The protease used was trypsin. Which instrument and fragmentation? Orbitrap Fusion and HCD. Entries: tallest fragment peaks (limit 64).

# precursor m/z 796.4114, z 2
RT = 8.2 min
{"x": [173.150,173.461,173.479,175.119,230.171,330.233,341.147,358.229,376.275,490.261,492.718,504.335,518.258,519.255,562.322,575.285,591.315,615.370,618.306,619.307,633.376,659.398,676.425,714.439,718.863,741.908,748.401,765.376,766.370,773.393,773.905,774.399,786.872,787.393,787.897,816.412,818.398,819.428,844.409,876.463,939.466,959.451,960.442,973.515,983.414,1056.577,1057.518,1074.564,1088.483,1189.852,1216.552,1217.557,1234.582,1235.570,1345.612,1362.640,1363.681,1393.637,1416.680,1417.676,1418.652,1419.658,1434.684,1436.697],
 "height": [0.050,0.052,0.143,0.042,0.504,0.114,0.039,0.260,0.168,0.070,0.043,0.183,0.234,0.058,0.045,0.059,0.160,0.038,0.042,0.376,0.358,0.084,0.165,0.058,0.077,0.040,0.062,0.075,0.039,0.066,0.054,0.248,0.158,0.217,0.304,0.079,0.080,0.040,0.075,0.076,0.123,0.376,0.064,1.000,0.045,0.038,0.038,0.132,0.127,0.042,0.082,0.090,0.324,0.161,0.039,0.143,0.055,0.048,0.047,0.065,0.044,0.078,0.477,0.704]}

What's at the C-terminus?
Lysine, written K.

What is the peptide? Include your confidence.
[+229.1629]-QC[+57.0215]TPGADEQK[+229.1629]
Certainty: 99%

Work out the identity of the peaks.
376.28 → y1
504.34 → y2
633.38 → y3
748.40 → y4
819.43 → y5
876.46 → y6
973.52 → y7
1074.56 → y8
1234.58 → y9
358.23 → b1
518.26 → b2
619.31 → b3
773.39 → b5
844.41 → b6
959.45 → b7
1088.48 → b8
1216.55 → b9
615.37 → y3-H2O
1217.56 → y9-NH3
330.23 → a1
490.26 → a2
591.32 → a3
787.39 → precursor-H2O 2+
787.90 → precursor-NH3 2+
341.15 → PGAD internal
230.17 → intact tag

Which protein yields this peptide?
Uncharacterized protein (CHLRE_10g428664v5, A0A2K3D9P4), residues 661 to 670.

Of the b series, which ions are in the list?
b1, b2, b3, b5, b6, b7, b8 and b9.